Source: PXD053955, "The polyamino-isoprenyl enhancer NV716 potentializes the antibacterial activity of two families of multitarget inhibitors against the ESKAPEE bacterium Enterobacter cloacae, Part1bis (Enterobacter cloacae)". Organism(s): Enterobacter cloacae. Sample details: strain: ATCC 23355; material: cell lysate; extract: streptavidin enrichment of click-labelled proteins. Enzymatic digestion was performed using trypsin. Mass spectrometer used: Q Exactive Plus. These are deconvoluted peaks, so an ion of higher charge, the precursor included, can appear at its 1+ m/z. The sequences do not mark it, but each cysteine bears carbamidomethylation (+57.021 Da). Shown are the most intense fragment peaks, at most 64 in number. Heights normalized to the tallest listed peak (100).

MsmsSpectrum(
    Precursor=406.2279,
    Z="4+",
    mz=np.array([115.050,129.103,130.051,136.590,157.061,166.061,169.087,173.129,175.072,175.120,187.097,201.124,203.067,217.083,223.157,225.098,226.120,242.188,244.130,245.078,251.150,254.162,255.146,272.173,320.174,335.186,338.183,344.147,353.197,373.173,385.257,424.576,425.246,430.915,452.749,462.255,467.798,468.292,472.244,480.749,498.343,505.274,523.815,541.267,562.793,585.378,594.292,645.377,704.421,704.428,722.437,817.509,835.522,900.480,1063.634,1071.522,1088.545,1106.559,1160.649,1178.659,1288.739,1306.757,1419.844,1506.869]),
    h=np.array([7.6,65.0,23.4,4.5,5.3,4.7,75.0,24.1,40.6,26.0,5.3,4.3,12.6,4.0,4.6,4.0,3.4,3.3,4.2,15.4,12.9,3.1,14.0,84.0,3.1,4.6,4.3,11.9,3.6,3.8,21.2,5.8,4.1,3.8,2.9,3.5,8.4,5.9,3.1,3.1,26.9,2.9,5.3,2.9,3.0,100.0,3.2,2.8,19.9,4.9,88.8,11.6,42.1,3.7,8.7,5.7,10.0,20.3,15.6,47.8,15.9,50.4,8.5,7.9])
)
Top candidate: DSLKDEVLHSLLPR
Probability: 99%
Formula: C71H120N20O23; Calculated monoisotopic mass: 1620.8835 Da; Mass error: -0.6 ppm; Bond coverage: 13 of 13; Neutral mass: 1620.882 Da; Order taken from the database: none
Fragment ions: y2 2+ 136.59 | internal-SL-CO 173.13 | a2 175.07 | y1 175.12 | internal-SL 201.12 | b2 203.07 | internal-DE-CO 217.08 | internal-LH-CO 223.16 | internal-HS 225.10 | internal-LK 242.19 | internal-KD 244.13 | internal-DE 245.08 | internal-LH 251.15 | y2-H2O 254.16 | y2-NH3 255.15 | y2 272.17 | internal-LHS-H2O 320.17 | internal-LHS 338.18 | internal-DEV 344.15 | internal-KDE 373.17 | y3 385.26 | y8 2+ 467.80 | internal-KDEV 472.24 | y4 498.34 | y9-NH3 2+ 523.82 | b5-H2O 541.27 | b10 2+ 562.79 | y5 585.38 | y11-NH3 2+ 645.38 | y6-H2O 704.42 | y6 722.44 | y7-H2O 817.51 | y7 835.52 | b8 900.48 | y9 1063.63 | b10-H2O 1106.56 | y10-H2O 1160.65 | y10 1178.66 | y11-H2O 1288.74 | y11 1306.76 | y12 1419.84 | y13 1506.87